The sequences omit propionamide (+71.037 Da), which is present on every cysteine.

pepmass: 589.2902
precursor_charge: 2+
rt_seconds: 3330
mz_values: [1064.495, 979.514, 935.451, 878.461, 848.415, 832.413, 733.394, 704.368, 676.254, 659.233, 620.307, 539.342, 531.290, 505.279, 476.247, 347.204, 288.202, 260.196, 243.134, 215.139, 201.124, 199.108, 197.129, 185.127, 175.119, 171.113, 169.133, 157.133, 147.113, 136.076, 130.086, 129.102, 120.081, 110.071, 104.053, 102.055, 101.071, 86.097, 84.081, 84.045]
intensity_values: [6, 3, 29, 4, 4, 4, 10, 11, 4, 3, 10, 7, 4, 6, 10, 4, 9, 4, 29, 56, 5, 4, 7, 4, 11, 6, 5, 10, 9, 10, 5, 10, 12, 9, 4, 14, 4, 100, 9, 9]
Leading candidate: LESDIDNMLK 0.99
Formula: C49H84N12O19S; Monoisotopic mass: 1176.5696 Da; Backbone bonds with an ion: 8 of 9; From protein: Utrophin (UTRN, A0AAA9TJR2); Residues the ladder does not order: N7-M8
Peak assignments:
84.045  Imm-E-H2O
84.081  Imm-K-NH3
86.097  Imm-L/I
102.055  Imm-E
104.053  Imm-M
129.102  y1-H2O
130.086  y1-NH3
147.113  y1
215.139  a2
243.134  b2
260.196  y2
505.279  y4
620.307  y5
733.394  y6
848.415  y7
935.451  y8
1064.495  y9

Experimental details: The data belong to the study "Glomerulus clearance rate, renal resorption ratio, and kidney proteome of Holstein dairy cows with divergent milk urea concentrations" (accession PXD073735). Species sampled: Bos taurus. The digestion used trypsin. Measured on Q Exactive HF.